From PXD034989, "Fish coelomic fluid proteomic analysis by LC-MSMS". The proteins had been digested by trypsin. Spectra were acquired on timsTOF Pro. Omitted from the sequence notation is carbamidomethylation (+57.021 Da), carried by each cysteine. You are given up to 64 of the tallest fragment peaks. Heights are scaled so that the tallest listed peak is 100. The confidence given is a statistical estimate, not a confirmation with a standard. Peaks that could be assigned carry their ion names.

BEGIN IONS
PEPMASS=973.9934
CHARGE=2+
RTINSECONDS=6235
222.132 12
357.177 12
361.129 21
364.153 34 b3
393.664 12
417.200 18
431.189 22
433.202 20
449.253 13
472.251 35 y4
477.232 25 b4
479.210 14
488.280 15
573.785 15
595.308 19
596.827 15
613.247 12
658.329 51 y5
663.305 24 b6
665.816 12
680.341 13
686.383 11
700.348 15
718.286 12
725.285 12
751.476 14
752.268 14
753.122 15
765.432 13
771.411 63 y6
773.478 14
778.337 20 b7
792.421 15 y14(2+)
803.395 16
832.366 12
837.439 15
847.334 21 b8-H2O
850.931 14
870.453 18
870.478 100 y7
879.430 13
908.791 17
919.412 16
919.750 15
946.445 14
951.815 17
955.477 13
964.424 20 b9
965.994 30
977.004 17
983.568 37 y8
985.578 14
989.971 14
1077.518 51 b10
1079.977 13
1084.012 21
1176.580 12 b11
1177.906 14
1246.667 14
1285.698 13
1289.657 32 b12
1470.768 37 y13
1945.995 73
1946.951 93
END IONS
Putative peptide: FTDIGEDSVIVIWEAPR - 99%
Modified residues: none
Mass error: -3.2 ppm
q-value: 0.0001
Order not fixed by the main ion series: F1-D3, G5-E6, S8-V9, E14-R17